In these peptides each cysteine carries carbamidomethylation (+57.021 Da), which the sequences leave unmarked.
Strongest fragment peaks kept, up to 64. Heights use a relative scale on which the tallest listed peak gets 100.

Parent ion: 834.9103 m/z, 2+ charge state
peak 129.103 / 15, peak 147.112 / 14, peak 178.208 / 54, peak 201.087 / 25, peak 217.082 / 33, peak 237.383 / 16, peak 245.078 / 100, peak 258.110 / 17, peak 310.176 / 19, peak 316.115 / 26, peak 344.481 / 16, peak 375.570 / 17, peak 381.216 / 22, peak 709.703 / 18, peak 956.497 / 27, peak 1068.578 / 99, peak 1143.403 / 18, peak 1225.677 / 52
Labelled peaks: {"129.103": "y1-H2O", "147.112": "y1", "201.087": "int EA", "217.082": "a2", "245.078": "b2", "258.110": "int AEG", "310.176": "y2", "316.115": "b3", "381.216": "y3", "1068.578": "y9"}
Possible sequences:
1. DEAEGVINEAFLAYK | good
Modifications: none
Monoisotopic mass: 1667.8043 Da
Precursor error: +1.1 ppm
Matched intensity: 63%

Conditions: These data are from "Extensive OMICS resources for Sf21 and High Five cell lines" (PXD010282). Species in the dataset: Spodoptera frugiperda and Trichoplusia ni. Sample conditions: strain: High Five; material: cells; extract: tryptic peptides, high pH reversed-phase prefractionated; method: MaxQuant Andromeda peak list, HCD FTMS. Enzyme: trypsin. Fragment m/z values are singly charged equivalents where a charge could be assigned, and as recorded otherwise.